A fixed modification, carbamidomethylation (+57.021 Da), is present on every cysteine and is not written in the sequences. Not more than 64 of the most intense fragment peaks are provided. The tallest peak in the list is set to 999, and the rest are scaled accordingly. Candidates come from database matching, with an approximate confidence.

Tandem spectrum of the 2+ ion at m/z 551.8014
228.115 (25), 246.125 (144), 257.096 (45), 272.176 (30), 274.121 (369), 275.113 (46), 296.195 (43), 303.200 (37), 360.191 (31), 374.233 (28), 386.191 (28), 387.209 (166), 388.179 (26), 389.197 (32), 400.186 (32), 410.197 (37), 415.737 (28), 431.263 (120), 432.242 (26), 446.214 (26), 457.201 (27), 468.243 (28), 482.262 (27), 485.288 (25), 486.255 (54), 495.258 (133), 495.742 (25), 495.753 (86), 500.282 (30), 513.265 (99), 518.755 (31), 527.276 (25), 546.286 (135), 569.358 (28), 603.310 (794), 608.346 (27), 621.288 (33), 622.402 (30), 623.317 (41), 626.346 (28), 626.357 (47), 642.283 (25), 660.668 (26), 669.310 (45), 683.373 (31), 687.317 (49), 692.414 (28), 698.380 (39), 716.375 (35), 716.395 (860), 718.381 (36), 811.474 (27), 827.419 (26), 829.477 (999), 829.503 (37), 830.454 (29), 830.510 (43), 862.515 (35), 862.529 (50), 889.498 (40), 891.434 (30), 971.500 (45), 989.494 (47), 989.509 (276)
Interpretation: ICLLGDGAVGK
Certainty: 0.99
Modifications: only the fixed ones; Chemical formula: C47H83N13O15S; Calculated mass: 1101.5852 Da; Precursor mass error: +2.7 ppm; Explained intensity: 72%; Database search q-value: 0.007; Species: Candidatus Lokiarchaeum; Measured neutral mass: 1101.588 Da; Stretches of unproven order: V9-K11
Assignments: 246.125 = a2, 274.121 = b2, 303.200 = y3, 374.233 = y4, 387.209 = b3, 431.263 = y5, 486.255 = y10-H2O^2, 495.258 = y10^2, 500.282 = b4, 546.286 = y6, 603.310 = y7, 698.380 = y8-H2O, 716.395 = y8, 811.474 = y9-H2O, 829.477 = y9, 971.500 = y10-H2O, 989.509 = y10

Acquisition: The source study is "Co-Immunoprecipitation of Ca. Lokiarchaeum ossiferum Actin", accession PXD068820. The sample originates from Candidatus Lokiarchaeum ossiferum. Conditions of this sample: material: formaldehyde-crosslinked cell lysate; treatment: IgG beads (control); extract: immunoprecipitation, on-bead digest. Protein cleavage by trypsin. The instrument was timsTOF HT.